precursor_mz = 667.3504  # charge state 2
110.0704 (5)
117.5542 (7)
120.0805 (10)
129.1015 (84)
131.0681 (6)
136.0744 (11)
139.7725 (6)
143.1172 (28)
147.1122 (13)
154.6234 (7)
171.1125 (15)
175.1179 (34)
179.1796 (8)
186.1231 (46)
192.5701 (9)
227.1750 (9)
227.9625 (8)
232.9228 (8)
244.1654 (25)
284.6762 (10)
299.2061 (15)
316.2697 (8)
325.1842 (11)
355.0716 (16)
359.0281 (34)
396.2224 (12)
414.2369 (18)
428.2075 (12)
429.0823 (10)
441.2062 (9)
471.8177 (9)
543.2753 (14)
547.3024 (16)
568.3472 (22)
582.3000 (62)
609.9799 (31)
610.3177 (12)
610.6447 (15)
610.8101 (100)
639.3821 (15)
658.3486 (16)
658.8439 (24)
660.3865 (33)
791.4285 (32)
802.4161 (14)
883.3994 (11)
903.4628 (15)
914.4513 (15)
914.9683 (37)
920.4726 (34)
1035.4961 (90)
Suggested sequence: IGKDEMLQMIR 0.99
PTMs: none | Precursor error: -2.3 ppm | Explained intensity: 53% | Bond coverage: 8 of 10 | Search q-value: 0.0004 | Protein match: SWI/SNF-related matrix-associated actin-dependent regulator of chromatin subfamily A member 5 (SMARCA5, O60264) | Position in protein: 645-655 | Species: Homo sapiens | Measured neutral mass: 1332.686 Da | Stretches of unproven order: Q8-I10
Peak identities: 143.12: a2, 171.11: b2, 175.12: y1, 186.12: internal-GK, 299.21: b3, 396.22: y6++, 414.24: b4, 543.28: b5, 547.30: y4, 582.30: y9++, 610.81: y10++, 658.35: prec-H2O++, 658.84: prec-NH3++, 660.39: y5, 791.43: y6, 920.47: y7, 1035.50: y8

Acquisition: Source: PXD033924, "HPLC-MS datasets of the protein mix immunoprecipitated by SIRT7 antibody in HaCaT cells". The biological source of the sample is Homo sapiens. Enzyme used for proteolysis: trypsin. Instrument and fragmentation method: Orbitrap Fusion, HCD.